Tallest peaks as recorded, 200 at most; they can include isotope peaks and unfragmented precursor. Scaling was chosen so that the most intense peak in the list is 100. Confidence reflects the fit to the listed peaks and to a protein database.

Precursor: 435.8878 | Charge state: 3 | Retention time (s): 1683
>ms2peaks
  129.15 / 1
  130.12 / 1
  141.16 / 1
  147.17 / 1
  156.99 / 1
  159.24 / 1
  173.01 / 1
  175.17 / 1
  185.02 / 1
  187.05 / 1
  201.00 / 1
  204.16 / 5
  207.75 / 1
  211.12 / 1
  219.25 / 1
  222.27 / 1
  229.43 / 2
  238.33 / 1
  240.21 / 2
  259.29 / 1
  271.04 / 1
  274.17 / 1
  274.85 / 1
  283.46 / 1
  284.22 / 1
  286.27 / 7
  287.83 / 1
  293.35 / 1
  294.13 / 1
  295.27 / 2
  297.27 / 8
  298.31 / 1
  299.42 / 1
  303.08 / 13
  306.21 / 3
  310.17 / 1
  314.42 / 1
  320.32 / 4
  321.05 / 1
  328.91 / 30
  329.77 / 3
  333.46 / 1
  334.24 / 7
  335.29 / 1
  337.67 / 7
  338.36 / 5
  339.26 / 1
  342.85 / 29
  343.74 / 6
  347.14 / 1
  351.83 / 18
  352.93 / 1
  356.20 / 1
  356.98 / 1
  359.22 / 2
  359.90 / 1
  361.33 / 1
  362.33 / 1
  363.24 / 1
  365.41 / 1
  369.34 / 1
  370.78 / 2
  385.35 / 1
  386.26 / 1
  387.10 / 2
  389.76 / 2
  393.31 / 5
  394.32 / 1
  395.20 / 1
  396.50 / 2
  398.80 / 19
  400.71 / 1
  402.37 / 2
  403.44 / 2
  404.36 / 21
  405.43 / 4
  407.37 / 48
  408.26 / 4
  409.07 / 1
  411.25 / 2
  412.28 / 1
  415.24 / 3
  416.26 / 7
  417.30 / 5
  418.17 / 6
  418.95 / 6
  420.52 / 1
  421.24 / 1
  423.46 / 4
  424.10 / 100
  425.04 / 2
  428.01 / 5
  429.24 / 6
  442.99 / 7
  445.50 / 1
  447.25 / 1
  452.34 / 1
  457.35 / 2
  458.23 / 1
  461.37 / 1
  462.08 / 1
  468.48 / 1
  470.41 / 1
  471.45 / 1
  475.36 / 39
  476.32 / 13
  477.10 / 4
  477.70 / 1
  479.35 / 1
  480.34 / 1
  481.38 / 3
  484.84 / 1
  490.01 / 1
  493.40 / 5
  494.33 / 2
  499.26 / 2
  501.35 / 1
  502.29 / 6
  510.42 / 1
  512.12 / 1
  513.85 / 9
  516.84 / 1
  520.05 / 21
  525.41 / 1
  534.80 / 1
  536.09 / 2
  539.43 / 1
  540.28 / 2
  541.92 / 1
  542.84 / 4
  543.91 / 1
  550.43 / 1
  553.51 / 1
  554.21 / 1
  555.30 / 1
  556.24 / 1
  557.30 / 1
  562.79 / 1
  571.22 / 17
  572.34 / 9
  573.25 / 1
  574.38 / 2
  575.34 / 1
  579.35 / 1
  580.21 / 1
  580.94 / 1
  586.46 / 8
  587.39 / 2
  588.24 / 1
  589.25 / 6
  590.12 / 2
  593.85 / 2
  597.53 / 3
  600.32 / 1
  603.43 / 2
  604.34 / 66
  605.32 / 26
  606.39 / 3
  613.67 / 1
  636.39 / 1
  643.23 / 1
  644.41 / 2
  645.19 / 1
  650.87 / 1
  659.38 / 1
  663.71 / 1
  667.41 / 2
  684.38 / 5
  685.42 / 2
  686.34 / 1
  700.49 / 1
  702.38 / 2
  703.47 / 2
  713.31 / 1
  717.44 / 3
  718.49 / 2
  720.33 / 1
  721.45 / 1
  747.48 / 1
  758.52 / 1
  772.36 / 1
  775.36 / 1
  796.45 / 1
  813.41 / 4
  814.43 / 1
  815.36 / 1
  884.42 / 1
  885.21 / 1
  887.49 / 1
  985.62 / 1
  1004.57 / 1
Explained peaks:
475.36: y4
603.43: y5
297.27: y8+++
418.17: b3
407.37: b7-H2O++ or y7-H2O++
571.22: b10-H2O++ or b5-NH3
476.32: y4 isotope
Call: EQC[+57.0215]GIDQKSLK (low)

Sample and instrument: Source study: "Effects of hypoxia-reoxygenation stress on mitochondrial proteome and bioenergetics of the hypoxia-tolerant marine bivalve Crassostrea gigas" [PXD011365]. The specimen is from Magallana gigas. The sample: material: gill mitochondria; extract: phosphoprotein-enriched mitochondrial proteins. Digestion: trypsin. The method of fragmentation was CID. Low-resolution MS/MS; allow 0.5 m/z on fragment masses.